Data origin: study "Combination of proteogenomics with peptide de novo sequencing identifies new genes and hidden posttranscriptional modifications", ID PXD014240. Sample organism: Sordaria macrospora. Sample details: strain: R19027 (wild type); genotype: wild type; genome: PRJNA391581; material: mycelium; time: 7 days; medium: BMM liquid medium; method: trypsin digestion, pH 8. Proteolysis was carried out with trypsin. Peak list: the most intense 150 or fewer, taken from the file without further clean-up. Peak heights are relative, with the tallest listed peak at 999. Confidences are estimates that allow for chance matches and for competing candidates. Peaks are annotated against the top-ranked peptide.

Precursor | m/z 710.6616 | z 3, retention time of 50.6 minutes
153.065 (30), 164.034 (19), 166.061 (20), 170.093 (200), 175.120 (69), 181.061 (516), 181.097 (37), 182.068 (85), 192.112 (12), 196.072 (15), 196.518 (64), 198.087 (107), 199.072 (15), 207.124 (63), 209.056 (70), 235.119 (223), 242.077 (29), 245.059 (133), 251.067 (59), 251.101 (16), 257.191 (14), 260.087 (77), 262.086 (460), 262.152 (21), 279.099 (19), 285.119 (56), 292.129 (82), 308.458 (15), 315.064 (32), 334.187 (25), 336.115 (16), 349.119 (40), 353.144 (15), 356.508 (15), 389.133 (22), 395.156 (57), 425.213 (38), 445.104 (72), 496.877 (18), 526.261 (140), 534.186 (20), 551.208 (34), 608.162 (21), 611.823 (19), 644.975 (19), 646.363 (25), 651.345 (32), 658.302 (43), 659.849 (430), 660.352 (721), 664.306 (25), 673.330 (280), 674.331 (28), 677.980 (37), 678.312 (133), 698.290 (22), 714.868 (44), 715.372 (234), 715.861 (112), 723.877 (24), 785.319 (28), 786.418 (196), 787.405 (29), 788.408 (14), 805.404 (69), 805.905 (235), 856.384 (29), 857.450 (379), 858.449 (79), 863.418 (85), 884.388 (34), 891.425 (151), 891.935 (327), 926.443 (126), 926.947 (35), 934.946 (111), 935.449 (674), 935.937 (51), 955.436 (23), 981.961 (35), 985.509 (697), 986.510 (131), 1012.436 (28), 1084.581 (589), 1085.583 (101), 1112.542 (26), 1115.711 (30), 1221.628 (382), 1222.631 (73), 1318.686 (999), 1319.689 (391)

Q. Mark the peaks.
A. 175.120 -> y1; 262.152 -> y2; 425.213 -> y3; 526.261 -> y4; 673.330 -> y5; 786.418 -> y6; 857.450 -> y7; 985.509 -> y8; 1084.581 -> y9; 1221.628 -> y10; 1318.686 -> y11; 659.849 -> y11²⁺; 723.877 -> y12²⁺; 805.404 -> y13²⁺; 891.425 -> y15²⁺; 934.946 -> y16²⁺; 262.086 -> b2; 349.119 -> b3; 651.345 -> y11-NH3²⁺; 714.868 -> y12-H2O²⁺; 715.372 -> y12-NH3²⁺; 926.443 -> y16-NH3²⁺; 198.087 -> b2-CH4SO; 245.059 -> b2-NH3; 285.119 -> b3-CH4SO; 207.124 -> PH-CO internal; 235.119 -> PH internal; 242.077 -> SGD-H2O internal; 251.101 -> YS internal; 260.087 -> SGD internal; 279.099 -> DY internal; 292.129 -> YQ internal; 334.187 -> PHV internal; 646.363 -> PHVQAL internal; 674.331 -> y5 13C; 858.449 -> y7 13C; 926.947 -> y16-NH3²⁺ 13C; 986.510 -> y8 13C; 1085.583 -> y9 13C; 1222.631 -> y10 13C; 1319.689 -> y11 13C

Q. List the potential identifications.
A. NM[Oxidation]SGDYQPHVQALFTYSR (99%)

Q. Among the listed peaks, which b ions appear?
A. b2 and b3.

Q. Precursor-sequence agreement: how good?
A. That is an error of -0.3 ppm, since the calculated m/z is 710.6618.

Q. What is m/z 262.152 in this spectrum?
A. It is y2 at m/z 262.152: the last 2 residues (SR), charge 1+.